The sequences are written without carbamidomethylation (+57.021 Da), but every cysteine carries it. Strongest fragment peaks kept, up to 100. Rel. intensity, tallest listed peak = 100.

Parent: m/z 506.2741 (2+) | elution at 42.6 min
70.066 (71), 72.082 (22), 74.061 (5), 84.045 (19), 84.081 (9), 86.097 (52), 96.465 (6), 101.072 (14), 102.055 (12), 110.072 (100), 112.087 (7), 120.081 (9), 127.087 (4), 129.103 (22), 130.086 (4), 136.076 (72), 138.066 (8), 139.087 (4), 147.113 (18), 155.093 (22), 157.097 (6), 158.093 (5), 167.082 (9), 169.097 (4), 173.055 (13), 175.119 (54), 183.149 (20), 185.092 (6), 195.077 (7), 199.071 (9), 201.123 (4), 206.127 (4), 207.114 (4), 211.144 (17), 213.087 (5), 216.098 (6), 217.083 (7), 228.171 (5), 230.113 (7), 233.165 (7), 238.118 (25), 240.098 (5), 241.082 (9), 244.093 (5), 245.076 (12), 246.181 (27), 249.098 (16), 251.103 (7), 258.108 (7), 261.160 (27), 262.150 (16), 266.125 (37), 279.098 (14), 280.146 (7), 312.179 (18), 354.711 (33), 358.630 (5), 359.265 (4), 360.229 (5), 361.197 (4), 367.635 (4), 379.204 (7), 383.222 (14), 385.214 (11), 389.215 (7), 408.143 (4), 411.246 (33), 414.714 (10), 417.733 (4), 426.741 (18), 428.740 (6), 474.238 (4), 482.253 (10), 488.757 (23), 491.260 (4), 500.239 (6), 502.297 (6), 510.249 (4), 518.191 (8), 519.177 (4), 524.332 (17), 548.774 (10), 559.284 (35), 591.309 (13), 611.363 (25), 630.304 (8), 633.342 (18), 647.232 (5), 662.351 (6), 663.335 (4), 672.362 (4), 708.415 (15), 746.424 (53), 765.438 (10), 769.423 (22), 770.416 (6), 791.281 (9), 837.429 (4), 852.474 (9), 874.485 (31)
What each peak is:
y1 +R	175.12
y3 +VD	389.22
y4 +I	502.30
y5 +M	633.34
y6 +L	746.42
y7 +Q	874.49
b2 +HQ	266.13
b4 +LM	510.25
b7 +IVD	837.43
y1-NH3	158.09
y7-H2O^2	428.74
b2-NH3	249.10
b3-H2O	361.20
a4	482.25
immonium V	72.08
immonium Q-NH3	84.05
immonium L/I	86.10
immonium Q	101.07
immonium H	110.07
immonium R-NH3	112.09
Leading candidate: HQLMIVDR - near certain
PTMs: none; Theoretical neutral mass: 1010.5331 Da; Bond coverage: 6 of 7; Source protein: Copa-1 (WBGene00093474, A0A2A6BLS7); Organism: Pristionchus pacificus; Observed mass: 1010.534 Da
Another precursor seems to contribute: QEYDESGPSIVHR [z=3] - b2 258.11, y2 312.18, y3 411.25, y4 524.33, y5 611.36, y6 708.42, y7 765.44, y8 852.47

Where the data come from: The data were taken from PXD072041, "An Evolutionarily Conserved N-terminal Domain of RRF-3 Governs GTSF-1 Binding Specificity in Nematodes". Species listed for the study: Caenorhabditis briggsae and Pristionchus pacificus. Recorded for this sample: material: whole animals (gravid adults); genotype: wild type; treatment: IgG control (rabbit IgG); time: adult; extract: immunoprecipitation. Protease for the digest: trypsin. Instrument: Q Exactive Plus; fragmentation: HCD.